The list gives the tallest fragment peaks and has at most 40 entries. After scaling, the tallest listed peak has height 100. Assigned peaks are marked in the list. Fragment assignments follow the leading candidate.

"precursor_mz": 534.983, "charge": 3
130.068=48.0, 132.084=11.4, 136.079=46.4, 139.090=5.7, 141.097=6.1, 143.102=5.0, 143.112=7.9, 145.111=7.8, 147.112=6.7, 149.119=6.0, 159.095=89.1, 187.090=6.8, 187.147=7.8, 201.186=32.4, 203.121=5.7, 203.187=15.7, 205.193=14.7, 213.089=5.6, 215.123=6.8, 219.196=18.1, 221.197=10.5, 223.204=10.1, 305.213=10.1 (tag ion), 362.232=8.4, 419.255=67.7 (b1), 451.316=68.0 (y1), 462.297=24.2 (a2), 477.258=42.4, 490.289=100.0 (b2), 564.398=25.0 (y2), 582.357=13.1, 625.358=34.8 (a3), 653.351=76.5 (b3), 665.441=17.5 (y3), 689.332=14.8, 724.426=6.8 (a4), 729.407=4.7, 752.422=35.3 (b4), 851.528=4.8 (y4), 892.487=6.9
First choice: [+304.2054]-NAYVWTLK[+304.2054] (0.99)
Elemental formula: C62[13C]14H119N17[15N]2O18
Monoisotopic mass: 1601.9391 Da
Share of listed intensity explained: 50%
Bond coverage: 7 of 7
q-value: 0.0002
Protein: Actin-related protein 2/3 complex subunit (ARPC1B, A0ABI7WC40)
Location: 59-66
Taxon: Felis catus
Order not shown by the fragments: none

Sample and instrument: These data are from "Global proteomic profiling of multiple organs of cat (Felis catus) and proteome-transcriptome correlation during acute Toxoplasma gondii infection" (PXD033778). organism=Felis catus. Sample conditions: time: 7 days post-infection. The peptides result from digestion with trypsin. MS instrument: TripleTOF 5600.